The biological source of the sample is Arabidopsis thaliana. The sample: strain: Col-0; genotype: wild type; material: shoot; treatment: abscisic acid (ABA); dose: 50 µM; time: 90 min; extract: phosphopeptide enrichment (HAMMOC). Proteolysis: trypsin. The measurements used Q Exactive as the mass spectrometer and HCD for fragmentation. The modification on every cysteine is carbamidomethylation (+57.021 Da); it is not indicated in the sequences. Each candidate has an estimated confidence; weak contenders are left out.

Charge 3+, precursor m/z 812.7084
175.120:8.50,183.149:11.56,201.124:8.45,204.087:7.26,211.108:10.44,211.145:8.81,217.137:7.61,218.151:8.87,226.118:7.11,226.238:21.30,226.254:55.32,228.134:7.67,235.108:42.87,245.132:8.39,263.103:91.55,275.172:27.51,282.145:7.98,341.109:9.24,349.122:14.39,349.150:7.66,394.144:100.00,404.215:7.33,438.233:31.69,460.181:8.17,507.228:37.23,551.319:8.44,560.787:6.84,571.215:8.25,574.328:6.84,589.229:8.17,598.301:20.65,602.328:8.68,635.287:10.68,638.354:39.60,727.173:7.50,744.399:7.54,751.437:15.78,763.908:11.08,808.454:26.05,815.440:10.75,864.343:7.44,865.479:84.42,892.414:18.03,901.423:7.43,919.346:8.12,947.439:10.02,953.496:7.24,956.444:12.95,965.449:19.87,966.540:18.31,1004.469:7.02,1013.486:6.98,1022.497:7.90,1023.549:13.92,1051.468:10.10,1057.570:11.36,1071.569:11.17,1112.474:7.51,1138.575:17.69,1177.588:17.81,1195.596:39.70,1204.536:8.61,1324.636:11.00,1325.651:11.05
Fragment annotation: y2 = 218.15 | y3 = 275.17 | y4 = 438.23 | y5 = 551.32 | y6 = 638.35 | y7 = 751.44 | y8 = 808.45 | y9 = 865.48 | y11 = 1023.55 | y12 = 1138.58 | y13 = 1195.60 | y13(2+) = 598.30 | y14 = 1324.64 | y19(2+) = 901.42 | y20(2+) = 965.45 | b2 = 263.10 | b3 = 394.14 | b4 = 507.23 | b5 = 635.29 | b10 = 1112.47 | y2-NH3 = 201.12 | y4-NH3(2+) = 211.11 | y12-H2O(2+) = 560.79 | y13-H2O = 1177.59 | y19-H2O(2+) = 892.41 | y20-H2O(2+) = 956.44 | a2 = 235.11 | int MI-CO = 217.14 | int GGI = 228.13 | int MI = 245.13 | y14 M+1 = 1325.65
Peptide: DFMIQGGDFTEGN(+0.98)GTGGISIYGAK, probability 99%
Modified residues: deamidation on N13; Chemical formula: C106H158N26O38S; Calculated mass: 2435.0951 Da; Error: +3.4 ppm; Bonds covered: 16 of 23; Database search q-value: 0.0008; Measured neutral mass: 2435.103 Da; Order not fixed by the main ion series: D1-F2, G6-T10, G14-T15, A23-K24